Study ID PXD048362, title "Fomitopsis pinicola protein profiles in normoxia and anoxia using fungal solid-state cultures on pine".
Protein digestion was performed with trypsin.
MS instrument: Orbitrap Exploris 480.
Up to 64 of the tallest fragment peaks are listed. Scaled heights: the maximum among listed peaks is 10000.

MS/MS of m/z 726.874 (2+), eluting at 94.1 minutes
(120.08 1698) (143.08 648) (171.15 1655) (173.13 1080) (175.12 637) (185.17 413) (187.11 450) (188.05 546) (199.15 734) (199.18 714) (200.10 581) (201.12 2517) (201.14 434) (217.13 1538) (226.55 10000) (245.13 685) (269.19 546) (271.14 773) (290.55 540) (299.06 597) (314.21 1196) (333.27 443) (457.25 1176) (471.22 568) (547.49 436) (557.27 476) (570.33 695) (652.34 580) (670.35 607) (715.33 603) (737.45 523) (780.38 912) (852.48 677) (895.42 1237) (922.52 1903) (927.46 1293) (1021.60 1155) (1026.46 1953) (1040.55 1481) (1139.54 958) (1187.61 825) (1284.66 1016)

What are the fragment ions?
175.12: y_1 +R | 780.38: y_6 | 895.42: y_7 +D | 1026.46: y_8 +M | 1139.54: y_9 +L | 201.12: b_2 +SL | 314.21: b_3 +L | 173.13: a_2 | 120.08: immonium F

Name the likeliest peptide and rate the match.
SLLLMDTFDEIR
Reliability: very high
Other candidates: -
Probably co-isolated: AAGAAQSLVQPFLDNQIYFK, charge 3, m/z 727.72; its peaks: 143.08: b_2 | 200.10: b_3 | 271.14: b_4 | 457.25: y_3 | 670.35: b_8 | 927.46: y_7 | 1187.61: y_9 | 1284.66: y_10